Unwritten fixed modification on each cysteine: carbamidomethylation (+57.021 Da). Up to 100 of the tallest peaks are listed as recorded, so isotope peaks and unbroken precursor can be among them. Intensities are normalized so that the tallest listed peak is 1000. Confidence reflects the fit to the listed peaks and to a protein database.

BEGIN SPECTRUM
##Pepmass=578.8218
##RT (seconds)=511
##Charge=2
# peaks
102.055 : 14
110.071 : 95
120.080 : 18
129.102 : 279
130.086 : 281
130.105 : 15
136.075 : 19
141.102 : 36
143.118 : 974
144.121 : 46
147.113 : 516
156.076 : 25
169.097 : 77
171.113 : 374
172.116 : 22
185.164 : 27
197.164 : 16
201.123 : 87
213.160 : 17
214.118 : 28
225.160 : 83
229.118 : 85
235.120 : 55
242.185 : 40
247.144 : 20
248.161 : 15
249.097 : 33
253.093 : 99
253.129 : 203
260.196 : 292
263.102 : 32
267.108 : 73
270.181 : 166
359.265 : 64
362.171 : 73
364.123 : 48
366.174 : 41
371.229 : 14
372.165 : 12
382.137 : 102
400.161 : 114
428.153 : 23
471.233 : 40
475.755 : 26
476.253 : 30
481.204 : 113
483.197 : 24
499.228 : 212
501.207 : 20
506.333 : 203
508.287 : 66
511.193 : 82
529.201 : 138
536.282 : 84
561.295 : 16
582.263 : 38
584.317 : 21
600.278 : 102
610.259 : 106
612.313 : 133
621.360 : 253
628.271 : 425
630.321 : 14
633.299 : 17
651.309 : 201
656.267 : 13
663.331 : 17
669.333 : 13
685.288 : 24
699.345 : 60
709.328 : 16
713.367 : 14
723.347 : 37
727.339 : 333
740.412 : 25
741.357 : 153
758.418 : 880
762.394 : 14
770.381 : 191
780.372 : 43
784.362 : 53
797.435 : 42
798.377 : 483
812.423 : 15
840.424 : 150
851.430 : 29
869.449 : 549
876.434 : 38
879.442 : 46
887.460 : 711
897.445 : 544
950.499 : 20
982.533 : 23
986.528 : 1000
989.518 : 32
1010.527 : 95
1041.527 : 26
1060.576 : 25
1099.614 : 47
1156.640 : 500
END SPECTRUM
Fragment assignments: 147.113 (y_1) | 260.196 (y_2) | 359.265 (y_3) | 506.333 (y_4) | 621.360 (y_5) | 758.418 (y_6) | 887.460 (y_7) | 986.528 (y_8) | 1099.614 (y_9) | 171.113 (b_2) | 270.181 (b_3) | 536.282 (b_5) | 651.309 (b_6) | 798.377 (b_7) | 897.445 (b_8) | 1010.527 (b_9) | 129.102 (y_1-H2O) | 130.086 (y_1-NH3) | 740.412 (y_6-H2O) | 869.449 (y_7-H2O) | 633.299 (b_6-H2O) | 780.372 (b_7-H2O) | 879.442 (b_8-H2O) | 143.118 (a_2) | 242.185 (a_3) | 508.287 (a_5) | 770.381 (a_7) | 982.533 (a_9) | 1156.640 (precursor) | 185.164 (int. IV-CO) | 201.123 (int. VE-CO) | 213.160 (int. IV) | 229.118 (int. VE) | 247.144 (int. FV) | 249.097 (int. EH-H2O) | 253.093 (int. HD) | 263.102 (int. DF) | 267.108 (int. EH) | 362.171 (int. DFV) | 364.123 (int. EHD-H2O) | 366.174 (int. VEH) | 382.137 (int. EHD) | 400.161 (int. HDF) | 481.204 (int. VEHD) | 499.228 (int. HDFV) | 529.201 (int. EHDF) | 102.055 (imm(E)) | 110.071 (imm(H)) | 120.080 (imm(F)) | 130.105 (y_1-H2O isotope) | 144.121 (a_2 isotope) | 172.116 (b_2 isotope)
Candidate sequences:
1. GIVEHDFVIK - very strong
Mods: none | Chemical formula: C54H85N13O15 | Matched intensity: 79% | Cleavages seen: 9 of 9 | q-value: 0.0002

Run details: The digest was prepared with trypsin. The data come from Orbitrap Fusion Lumos.